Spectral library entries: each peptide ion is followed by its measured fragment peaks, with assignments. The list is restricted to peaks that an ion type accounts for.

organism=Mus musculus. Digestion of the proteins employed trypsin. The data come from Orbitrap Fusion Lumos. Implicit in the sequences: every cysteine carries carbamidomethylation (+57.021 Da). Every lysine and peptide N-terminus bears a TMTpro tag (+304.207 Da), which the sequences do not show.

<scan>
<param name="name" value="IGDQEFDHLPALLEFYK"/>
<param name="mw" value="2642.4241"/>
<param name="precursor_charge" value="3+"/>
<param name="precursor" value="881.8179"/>
<mz>1285.763 1284.759 1110.550 1109.548 1092.507 1004.576 1003.577 994.525 966.526 890.494 847.451 761.461 718.408 680.850 680.353 624.307 623.807 614.387 590.347 475.319 451.321 418.299 400.164 395.267 390.306 305.215 282.181 263.105 258.111 253.094 243.136 225.100 211.144 169.098 141.103 136.076 120.081 110.072 102.056 101.072</mz>
<intensity>8 5 33 31 5 4 3 6 3 9 16 10 10 5 4 17 15 11 17 4 23 16 2 3 4 10 13 2 2 2 3 6 2 11 3 5 21 100 6 3</intensity>
<label>"y8+ 13C" "y8+" "b7+ 13C" "b7+" "b7-NH3+" "y5+ 13C" "y5+" "b6+" "a6+" "y4+" "b5+" "y3+" "b4+" "b9++ 13C" "b9++" "b8++ 13C" "b8++" "y2+" "b3+" "b2+" "y1+" "b1+" "internal-FDH" "internal-LPAL" "a1+" "whole tag" "internal-LPA" "internal-FD" "internal-QE" "internal-DH" "internal-LE" "internal-DH-CO" "internal-LP" "internal-PA" "internal-PA-CO" "imm(Y)" "imm(F)" "imm(H)" "imm(E)" "imm(Q)"</label>
</scan>
Chance of being right: 99%

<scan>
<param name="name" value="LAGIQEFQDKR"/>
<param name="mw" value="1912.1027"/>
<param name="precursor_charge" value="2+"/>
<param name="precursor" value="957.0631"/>
<mz>1495.825 1478.814 1477.824 1424.796 1407.775 1367.770 1306.702 1254.687 1237.649 1126.627 1063.613 1035.619 997.583 980.549 948.547 916.551 888.550 850.510 833.490 787.505 722.448 705.424 659.445 631.449 607.423 590.394 546.360 489.337 461.337 418.301 390.306 305.216 175.119</mz>
<intensity>19 3 2 12 2 4 8 6 4 5 4 2 14 2 8 7 2 4 2 6 5 4 11 5 100 12 13 14 2 29 16 16 9</intensity>
<label>"y10+" "y10-NH3+" "y10-H2O+" "y9+" "y9-NH3+" "y8+" "b9+" "y7+" "y7-NH3+" "y6+" "b7+" "a7+" "y5+" "y5-NH3+" "parent-NH3++" "b6+" "a6+" "y4+" "y4-NH3+" "b5+" "y3+" "y3-NH3+" "b4+" "a4+" "y2+" "y2-NH3+" "b3+" "b2+" "a2+" "b1+" "a1+" "whole tag" "y1+"</label>
</scan>
Chance of being right: 99%

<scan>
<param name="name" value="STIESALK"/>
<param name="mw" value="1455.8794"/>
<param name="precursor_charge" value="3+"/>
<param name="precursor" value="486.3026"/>
<mz>893.497 875.479 865.499 851.524 822.453 804.446 794.462 735.423 722.476 707.429 635.444 606.381 588.369 578.385 564.406 533.324 493.296 475.286 474.289 465.302 451.322 434.297 392.248 364.253 305.217 288.121 282.708 270.110 243.136 217.083 215.141 199.072 189.088 159.077 102.055</mz>
<intensity>6 4 3 2 13 27 3 29 9 5 8 53 8 14 45 3 83 23 1 8 100 1 14 2 11 2 3 1 1 3 2 13 3 4 29</intensity>
<label>"b6+" "b6-H2O+" "a6+" "y5+" "b5+" "b5-H2O+" "a5+" "b4+" "y4+" "a4+" "y3+" "b3+" "b3-H2O+" "a3+" "y2+" "y7++" "b2+" "b2-H2O+" "y6-NH3++" "a2+" "y1+" "y1-NH3+" "b1+" "a1+" "whole tag" "internal-ESA" "y2++" "internal-ESA-H2O" "internal-IE" "internal-ES" "internal-TI" "internal-ES-H2O" "internal-ES-CO" "internal-SA" "imm(E)"</label>
</scan>
Chance of being right: 99%

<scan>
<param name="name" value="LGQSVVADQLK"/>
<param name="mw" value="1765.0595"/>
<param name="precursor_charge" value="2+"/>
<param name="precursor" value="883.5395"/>
<mz>1074.620 888.545 878.535 789.486 771.476 761.484 692.464 690.416 675.441 672.403 603.377 575.384 564.405 475.324 451.320 418.301 390.308 305.215</mz>
<intensity>58 68 36 68 23 33 75 67 39 21 36 18 34 34 100 74 32 84</intensity>
<label>"b8+" "b6+" "y5+" "b5+" "b5-H2O+" "a5+" "y3+" "b4+" "y3-NH3+" "b4-H2O+" "b3+" "a3+" "y2+" "b2+" "y1+" "b1+" "a1+" "whole tag"</label>
</scan>
Chance of being right: 99%

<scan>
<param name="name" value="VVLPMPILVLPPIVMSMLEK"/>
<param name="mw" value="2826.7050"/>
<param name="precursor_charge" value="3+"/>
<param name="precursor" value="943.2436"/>
<mz>1448.825 1379.919 1351.763 1266.827 1254.719 1167.756 1141.632 1054.670 1042.564 1026.680 911.523 844.531 824.490 816.536 724.915 713.489 693.449 651.394 625.340 616.437 588.443 580.365 562.359 552.323 538.309 503.353 451.321 439.239 407.267 404.284 376.289 326.154 324.229 310.214 308.198 305.215 229.101 213.161 211.145 201.106 195.114 185.166 183.150</mz>
<intensity>12 1 3 2 1 4 4 11 8 1 10 100 5 6 11 4 9 2 4 59 2 9 1 2 4 19 12 5 10 11 3 1 11 4 9 3 3 2 19 1 2 2 22</intensity>
<label>"y10+" "b10+" "y9+" "b9+" "y8+" "b8+" "y7+" "b7+" "y6+" "a7+" "y5+" "b5+" "y4+" "a5+" "y10++" "b4+" "y3+" "internal-PMPILV" "internal-PPIVMS" "b3+" "a3+" "y2+" "y2-H2O+" "internal-PMPIL" "internal-PPIVM" "b2+" "y1+" "internal-LPMP" "internal-VLPP" "b1+" "a1+" "internal-PMP" "internal-PIL" "internal-VLP" "internal-LPP" "whole tag" "internal-PM" "internal-VL" "internal-LP" "internal-PM-CO" "internal-PP" "internal-VL-CO" "internal-LP-CO"</label>
</scan>
Chance of being right: 99%